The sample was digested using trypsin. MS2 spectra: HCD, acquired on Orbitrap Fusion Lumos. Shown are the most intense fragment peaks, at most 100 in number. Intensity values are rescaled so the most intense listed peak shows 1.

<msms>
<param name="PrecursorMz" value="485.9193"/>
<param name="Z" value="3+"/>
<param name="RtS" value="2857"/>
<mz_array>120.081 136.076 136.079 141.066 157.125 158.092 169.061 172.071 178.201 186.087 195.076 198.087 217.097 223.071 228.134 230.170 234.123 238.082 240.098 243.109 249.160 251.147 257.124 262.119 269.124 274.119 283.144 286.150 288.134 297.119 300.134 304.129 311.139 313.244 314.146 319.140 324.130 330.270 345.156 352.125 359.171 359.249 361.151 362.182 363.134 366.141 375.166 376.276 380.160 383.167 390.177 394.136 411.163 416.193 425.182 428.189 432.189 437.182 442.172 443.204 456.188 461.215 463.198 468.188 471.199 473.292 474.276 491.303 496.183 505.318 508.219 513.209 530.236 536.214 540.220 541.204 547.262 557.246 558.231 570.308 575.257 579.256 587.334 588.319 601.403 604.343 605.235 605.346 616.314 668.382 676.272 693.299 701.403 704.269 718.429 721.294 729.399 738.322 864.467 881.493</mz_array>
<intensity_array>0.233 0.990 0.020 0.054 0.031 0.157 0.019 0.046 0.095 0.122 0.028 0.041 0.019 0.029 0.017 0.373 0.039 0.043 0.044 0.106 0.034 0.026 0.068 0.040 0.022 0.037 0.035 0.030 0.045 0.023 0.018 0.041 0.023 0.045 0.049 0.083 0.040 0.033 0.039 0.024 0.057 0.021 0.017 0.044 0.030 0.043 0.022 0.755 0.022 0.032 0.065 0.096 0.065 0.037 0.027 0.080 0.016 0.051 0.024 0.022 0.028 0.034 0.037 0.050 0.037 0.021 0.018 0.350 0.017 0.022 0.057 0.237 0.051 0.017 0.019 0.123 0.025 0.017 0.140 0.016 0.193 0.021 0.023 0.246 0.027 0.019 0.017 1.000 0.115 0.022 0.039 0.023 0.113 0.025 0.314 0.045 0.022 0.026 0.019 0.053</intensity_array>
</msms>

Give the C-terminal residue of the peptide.
Lysine, i.e. K.

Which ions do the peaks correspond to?
605.346: y(3), 136.076: imm Y, 376.276: y(1), 230.170: whole tag, 491.303: y(2), 718.429: y(4), 588.319: y(3)-NH3, 120.081: imm F, 575.257: b(6), 158.092: a(2), 558.231: b(6)-NH3, 186.087: b(2), 701.403: y(4)-NH3, 243.109: internal AGN, 319.140: internal GNF, 428.189: b(5), 257.124: b(3), 390.177: internal AGNF, 411.163: b(5)-NH3, 881.493: y(5), 314.146: b(4), 172.071: internal GN, 721.294: b(7)-NH3, 240.098: b(3)-NH3, 262.119: internal NF, 234.123: internal NF-CO, 283.144: internal FY-CO, 286.150: a(4), 425.182: internal NFY, 738.322: b(7), 547.262: a(6), 297.119: b(4)-NH3, 311.139: internal FY, 587.334: y(3)-H2O, 473.292: y(2)-H2O, 359.249: y(1)-NH3, 169.061: b(2)-NH3, 864.467: y(5)-NH3, 474.276: y(2)-NH3, 557.246: b(6)-H2O, 228.134: internal IN

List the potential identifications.
NAAGNFYINDK[TMT6plex]
How sure: confident

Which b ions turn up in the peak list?
b2, b3, b4, b5, b6 and b7.